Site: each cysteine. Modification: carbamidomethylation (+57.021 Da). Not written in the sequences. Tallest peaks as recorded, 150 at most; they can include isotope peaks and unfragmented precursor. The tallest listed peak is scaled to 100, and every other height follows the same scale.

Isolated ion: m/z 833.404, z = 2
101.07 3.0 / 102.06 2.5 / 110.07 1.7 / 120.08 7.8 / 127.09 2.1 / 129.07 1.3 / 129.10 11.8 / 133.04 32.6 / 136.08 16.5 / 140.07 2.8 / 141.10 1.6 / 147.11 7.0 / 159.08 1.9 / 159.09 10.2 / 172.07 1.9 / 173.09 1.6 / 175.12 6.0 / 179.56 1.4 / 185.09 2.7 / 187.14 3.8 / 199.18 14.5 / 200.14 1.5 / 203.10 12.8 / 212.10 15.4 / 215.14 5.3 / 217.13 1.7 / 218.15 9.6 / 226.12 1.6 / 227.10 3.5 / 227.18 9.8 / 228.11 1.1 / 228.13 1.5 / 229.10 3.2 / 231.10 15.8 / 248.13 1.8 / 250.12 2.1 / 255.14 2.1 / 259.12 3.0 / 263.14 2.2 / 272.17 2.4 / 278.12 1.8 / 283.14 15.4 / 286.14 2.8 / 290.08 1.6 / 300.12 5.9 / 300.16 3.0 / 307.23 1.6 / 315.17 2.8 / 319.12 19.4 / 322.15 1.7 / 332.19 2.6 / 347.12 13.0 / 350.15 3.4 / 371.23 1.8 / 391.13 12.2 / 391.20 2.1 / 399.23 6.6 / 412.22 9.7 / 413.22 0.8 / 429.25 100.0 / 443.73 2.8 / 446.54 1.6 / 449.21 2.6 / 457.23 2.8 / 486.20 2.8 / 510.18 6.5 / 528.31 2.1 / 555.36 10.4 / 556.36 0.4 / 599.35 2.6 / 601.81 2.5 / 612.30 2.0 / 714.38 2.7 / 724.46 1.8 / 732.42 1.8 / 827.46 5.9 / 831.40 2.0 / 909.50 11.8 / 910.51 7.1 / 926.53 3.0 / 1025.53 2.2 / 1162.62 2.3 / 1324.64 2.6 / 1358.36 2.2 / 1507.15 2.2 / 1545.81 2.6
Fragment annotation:
  147.11 y1 +K
  218.15 y2 +A
  332.19 y3 +N
  429.25 y4 +P
  528.31 y5 +V
  599.35 y6 +A
  714.38 y7 +D
  827.46 y8 +L
  926.53 y9 +V
  231.10 b2 +TE
  391.13 b3 +C
  129.10 y1-H2O
  315.17 y3-NH3
  412.22 y4-NH3
  909.50 y9-NH3
  203.10 a2
  212.10 int PN
  263.14 int YV
  283.14 int PNA
  286.14 int DAV
  290.08 int EC
  300.16 int LDA
  319.12 int CW-CO
  322.15 int WY-CO
  347.12 int CW
  350.15 int WY
  399.23 int VLDA
  510.18 int CWY
  102.06 imm. E
  133.04 imm. C(cam)
  136.08 imm. Y
  159.09 imm. W
  413.22 y4-NH3 M+1
  910.51 y9-NH3 M+1
Interpretation: TECWYVLDAVPNAK [0.99]
Formula: C75H112N18O23S

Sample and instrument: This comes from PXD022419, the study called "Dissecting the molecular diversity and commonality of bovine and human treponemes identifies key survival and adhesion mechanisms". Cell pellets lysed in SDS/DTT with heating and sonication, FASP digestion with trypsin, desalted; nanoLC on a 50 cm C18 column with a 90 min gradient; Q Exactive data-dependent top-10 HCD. Recorded for this sample: material: cell pellet. Enzyme: trypsin. Instrument for these spectra: Q Exactive.